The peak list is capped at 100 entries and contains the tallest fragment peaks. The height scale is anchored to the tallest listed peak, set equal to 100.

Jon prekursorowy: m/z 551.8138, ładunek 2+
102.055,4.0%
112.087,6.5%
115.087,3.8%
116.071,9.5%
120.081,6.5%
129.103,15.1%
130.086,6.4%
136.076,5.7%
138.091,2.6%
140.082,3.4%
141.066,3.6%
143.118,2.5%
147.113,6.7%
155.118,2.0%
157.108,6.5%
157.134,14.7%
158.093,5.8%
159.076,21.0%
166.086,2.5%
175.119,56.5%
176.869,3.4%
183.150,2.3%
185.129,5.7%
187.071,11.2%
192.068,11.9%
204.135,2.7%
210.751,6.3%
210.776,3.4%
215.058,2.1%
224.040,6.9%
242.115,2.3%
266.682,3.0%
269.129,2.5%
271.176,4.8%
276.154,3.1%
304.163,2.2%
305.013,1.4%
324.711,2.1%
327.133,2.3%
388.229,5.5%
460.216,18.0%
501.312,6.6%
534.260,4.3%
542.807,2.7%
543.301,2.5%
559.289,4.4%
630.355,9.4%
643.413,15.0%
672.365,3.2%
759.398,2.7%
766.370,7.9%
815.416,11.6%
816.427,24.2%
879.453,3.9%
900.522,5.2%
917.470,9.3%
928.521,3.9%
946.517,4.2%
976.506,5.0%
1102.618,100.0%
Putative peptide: RSTDVLE[Methyl]IR
Match confidence: 90%
Elemental formula: C46H83N15O16; Calculated mass: 1101.6142 Da; Mass error: -1.1 ppm; Bonds covered: 6 of 8; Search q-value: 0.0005; Source protein: Pyruvate kinase (pyk, P80885); Observed mass: 1101.613 Da
Labelled peaks: 112.087 -> imm(R-NH3) | 157.108 -> y1-H2O | 158.093 -> y1-NH3 | 175.119 -> y1 | 271.176 -> y2-NH3 | 460.216 -> b4 | 542.807 -> parent-H2O++ | 543.301 -> parent-NH3++ | 559.289 -> b5 | 643.413 -> y5 | 672.365 -> b6 | 815.416 -> b7 | 928.521 -> b8 | 946.517 -> y8 | 1102.618 -> parent

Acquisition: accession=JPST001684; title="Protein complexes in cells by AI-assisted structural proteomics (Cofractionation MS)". Organism(s): Bacillus subtilis subsp. subtilis str. 168. Recorded for this sample: strain: 168. Protein cleavage by trypsin. Measurements were performed with Q Exactive as the instrument.